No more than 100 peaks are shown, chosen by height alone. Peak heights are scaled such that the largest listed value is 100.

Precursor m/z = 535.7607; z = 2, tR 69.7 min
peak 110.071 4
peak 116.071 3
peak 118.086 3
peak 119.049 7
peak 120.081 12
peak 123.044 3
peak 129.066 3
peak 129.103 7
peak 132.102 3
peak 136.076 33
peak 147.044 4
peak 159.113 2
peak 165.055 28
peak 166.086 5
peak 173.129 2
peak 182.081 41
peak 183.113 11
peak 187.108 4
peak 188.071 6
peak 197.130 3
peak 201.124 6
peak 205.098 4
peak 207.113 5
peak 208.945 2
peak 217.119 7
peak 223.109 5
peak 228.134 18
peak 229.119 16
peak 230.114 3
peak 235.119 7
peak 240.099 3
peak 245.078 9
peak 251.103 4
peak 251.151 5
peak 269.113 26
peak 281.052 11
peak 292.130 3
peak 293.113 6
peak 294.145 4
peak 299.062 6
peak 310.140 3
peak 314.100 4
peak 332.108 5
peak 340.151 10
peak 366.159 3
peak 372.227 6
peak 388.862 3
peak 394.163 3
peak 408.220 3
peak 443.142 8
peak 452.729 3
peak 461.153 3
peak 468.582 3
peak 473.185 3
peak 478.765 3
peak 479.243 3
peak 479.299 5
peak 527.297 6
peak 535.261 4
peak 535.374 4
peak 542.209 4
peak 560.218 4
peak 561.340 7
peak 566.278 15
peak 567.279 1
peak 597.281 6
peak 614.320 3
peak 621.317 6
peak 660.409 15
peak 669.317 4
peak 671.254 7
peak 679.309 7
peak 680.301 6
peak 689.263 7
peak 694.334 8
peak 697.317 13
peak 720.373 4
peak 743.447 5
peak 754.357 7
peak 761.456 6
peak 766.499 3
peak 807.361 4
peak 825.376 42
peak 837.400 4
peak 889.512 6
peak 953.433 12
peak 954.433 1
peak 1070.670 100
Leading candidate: MPHLSMQQV
Confidence: confident
PTMs: none | Monoisotopic mass: 1069.5049 Da | Mass error: +1.8 ppm | Matched intensity: 20% | Bonds covered: 6 of 8 | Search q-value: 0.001 | Organism: Homo sapiens | Measured neutral mass: 1069.507 Da
Interpreted peaks: 110.071 is Imm-H; 118.086 is y1; 228.134 is y2-H2O; 229.119 is y2-NH3; 366.159 is b3; 479.243 is b4; 566.278 is b5; 567.279 is b5 iso1; 669.317 is a6; 679.309 is b6-H2O; 697.317 is b6; 807.361 is b7-H2O; 825.376 is b7; 953.433 is b8; 954.433 is b8 iso1

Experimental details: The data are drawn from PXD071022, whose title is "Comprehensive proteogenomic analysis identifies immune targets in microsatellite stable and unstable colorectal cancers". The sample was obtained from Homo sapiens. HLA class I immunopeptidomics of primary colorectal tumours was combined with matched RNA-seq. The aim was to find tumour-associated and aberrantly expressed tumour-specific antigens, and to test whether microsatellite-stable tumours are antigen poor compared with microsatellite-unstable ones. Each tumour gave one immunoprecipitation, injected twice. Experimental condition: material: primary tumor tissue (colon); clinical group: colorectal adenocarcinoma; extract: HLA class I peptides (W6/32 immunoprecipitation). Was there a digestion step? No, the peptides were measured without protease treatment. The peptides were measured on Orbitrap Ascend.